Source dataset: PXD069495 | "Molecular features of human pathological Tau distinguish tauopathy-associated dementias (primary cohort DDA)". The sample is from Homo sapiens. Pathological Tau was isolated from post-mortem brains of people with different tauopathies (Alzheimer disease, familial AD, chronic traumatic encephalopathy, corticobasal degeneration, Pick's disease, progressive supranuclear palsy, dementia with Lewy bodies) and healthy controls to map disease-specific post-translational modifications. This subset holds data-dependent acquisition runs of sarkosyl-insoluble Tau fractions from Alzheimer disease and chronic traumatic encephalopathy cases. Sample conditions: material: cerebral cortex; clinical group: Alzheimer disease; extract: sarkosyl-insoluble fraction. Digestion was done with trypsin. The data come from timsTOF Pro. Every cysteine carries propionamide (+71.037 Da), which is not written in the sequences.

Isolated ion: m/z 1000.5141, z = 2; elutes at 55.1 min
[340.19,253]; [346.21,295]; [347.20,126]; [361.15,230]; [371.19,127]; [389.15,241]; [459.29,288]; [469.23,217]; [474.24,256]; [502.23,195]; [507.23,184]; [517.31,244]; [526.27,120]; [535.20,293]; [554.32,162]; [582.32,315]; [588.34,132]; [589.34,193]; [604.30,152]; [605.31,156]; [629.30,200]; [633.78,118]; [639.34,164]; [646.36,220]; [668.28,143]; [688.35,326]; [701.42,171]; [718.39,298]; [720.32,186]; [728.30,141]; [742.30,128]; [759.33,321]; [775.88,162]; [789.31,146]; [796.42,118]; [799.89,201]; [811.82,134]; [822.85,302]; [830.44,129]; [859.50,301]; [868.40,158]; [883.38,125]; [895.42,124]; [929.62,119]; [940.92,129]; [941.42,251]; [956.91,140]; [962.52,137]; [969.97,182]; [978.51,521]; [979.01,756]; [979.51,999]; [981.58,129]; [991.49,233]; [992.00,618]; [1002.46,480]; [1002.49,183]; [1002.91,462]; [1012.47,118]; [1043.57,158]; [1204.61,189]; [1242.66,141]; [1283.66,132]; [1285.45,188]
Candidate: MQELQEAQNARIEIAQK - 90%
Calculated monoisotopic mass: 1999.0157 Da
Matched intensity: 21%
Protein: Tight junction protein 2 (TJP2, Q9UDY2)
Species: Homo sapiens
Measured neutral mass: 1999.014 Da
Order not shown by the fragments: M1-E3, Q5-E6, A7-R11, A15-K17
Assignments:
[340.19,253] (unknown); [346.21,295] (y3); [347.20,126] (unknown); [361.15,230] (a3); [371.19,127] (unknown); [389.15,241] (b3); [459.29,288] (y4); [469.23,217] (unknown); [474.24,256] (a4); [502.23,195] (b4); [507.23,184] (unknown); [517.31,244] (unknown); [526.27,120] (unknown); [535.20,293] (unknown); [554.32,162] (unknown); [582.32,315] (unknown); [588.34,132] (y5); [589.34,193] (unknown); [604.30,152] (unknown); [605.31,156] (unknown); [629.30,200] (unknown); [633.78,118] (unknown); [639.34,164] (unknown); [646.36,220] (unknown); [668.28,143] (unknown); [688.35,326] (unknown); [701.42,171] (y6); [718.39,298] (unknown); [720.32,186] (unknown); [728.30,141] (unknown); [742.30,128] (b6-NH3); [759.33,321] (b6); [775.88,162] (unknown); [789.31,146] (unknown); [796.42,118] (unknown); [799.89,201] (unknown); [811.82,134] (unknown); [822.85,302] (unknown); [830.44,129] (unknown); [859.50,301] (unknown); [868.40,158] (unknown); [883.38,125] (unknown); [895.42,124] (unknown); [929.62,119] (unknown); [940.92,129] (unknown); [941.42,251] (unknown); [956.91,140] (unknown); [962.52,137] (unknown); [969.97,182] (unknown); [978.51,521] (unknown); [979.01,756] (unknown); [979.51,999] (unknown); [981.58,129] (unknown); [991.49,233] (precursor-H2O++); [992.00,618] (precursor-NH3++); [1002.46,480] (unknown); [1002.49,183] (unknown); [1002.91,462] (unknown); [1012.47,118] (unknown); [1043.57,158] (unknown); [1204.61,189] (unknown); [1242.66,141] (unknown); [1283.66,132] (unknown); [1285.45,188] (unknown)